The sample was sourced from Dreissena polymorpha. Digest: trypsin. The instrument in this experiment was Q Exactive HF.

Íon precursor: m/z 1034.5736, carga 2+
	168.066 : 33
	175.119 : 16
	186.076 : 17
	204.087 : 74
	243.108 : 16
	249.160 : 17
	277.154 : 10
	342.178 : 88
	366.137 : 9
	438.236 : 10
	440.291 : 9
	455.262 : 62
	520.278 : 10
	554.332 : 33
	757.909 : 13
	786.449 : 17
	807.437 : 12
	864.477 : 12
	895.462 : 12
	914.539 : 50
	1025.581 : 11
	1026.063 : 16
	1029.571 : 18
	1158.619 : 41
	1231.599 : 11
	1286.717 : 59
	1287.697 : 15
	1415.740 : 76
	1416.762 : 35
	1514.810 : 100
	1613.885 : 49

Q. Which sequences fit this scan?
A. VNQLVVEKEDKANAELLR (firm, 99%)

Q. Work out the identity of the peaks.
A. 175.12 [y_1], 243.11 [int(NQ)], 342.18 [b_3], 438.24 [b_4-NH3], 455.26 [b_4], 554.33 [b_5], 757.91 [y_13 2+], 786.45 [y_7], 807.44 [y_14 2+], 914.54 [y_8], 1025.58 [prec-H2O 2+], 1026.06 [prec-NH3 2+], 1029.57 [y_9], 1158.62 [y_10], 1286.72 [y_11], 1415.74 [y_12], 1514.81 [y_13], 1613.89 [y_14]

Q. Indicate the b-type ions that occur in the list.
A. b3, b4 and b5.

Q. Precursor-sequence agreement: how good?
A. Compared with the calculated m/z (1034.5735), the error amounts to +0.1 ppm.